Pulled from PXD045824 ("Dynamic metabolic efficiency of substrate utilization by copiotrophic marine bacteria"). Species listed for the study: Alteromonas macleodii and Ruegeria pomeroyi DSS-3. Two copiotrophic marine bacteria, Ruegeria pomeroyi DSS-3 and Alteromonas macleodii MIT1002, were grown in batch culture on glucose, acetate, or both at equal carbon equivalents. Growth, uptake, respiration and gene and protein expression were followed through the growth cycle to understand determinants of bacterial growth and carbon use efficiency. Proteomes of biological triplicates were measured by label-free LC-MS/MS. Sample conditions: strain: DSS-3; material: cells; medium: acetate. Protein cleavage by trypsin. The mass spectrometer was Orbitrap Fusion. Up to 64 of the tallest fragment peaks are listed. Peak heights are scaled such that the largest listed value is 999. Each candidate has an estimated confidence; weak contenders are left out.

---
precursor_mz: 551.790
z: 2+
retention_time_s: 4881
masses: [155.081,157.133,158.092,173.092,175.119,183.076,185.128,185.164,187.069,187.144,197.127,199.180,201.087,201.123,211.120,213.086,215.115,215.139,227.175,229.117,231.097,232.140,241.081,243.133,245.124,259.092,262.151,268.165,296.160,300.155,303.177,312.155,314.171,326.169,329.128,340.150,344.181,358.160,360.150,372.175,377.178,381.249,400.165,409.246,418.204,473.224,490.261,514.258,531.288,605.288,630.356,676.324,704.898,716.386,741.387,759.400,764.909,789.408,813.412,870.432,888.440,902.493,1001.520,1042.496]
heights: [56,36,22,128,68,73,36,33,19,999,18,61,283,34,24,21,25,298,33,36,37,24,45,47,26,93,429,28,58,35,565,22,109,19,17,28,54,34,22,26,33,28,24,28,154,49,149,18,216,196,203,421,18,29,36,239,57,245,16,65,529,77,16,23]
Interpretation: EALLADIDSR [99%]
PTMs: none; Calculated mass: 1101.5666 Da; Backbone bonds with an ion: 8 of 9; From protein: SURF1-like protein (SPO3072, Q5LNY1); Location: 33-42; Organism: Ruegeria pomeroyi; Neutral mass: 1101.565 Da
Fragment matches:
- y1-NH3, 158.092
- a2, 173.092
- y1, 175.119
- b2-H2O, 183.076
- b2, 201.087
- y2-NH3, 245.124
- y2, 262.151
- b3-H2O, 296.160
- internal LAD, 300.155
- b3, 314.171
- y3-NH3, 360.150
- y3, 377.178
- b4-H2O, 409.246
- y4, 490.261
- y5, 605.288
- y6, 676.324
- y7, 789.408
- y8, 902.493
Probably co-isolated: TLEEVLDARG (2+, m/z 551.79): b2 215.139, y2 232.140, y3 303.177, b3 344.181, y4 418.204, b4 473.224, y5 531.288, y6 630.356, y7 759.400, y8 888.440, y9 1001.520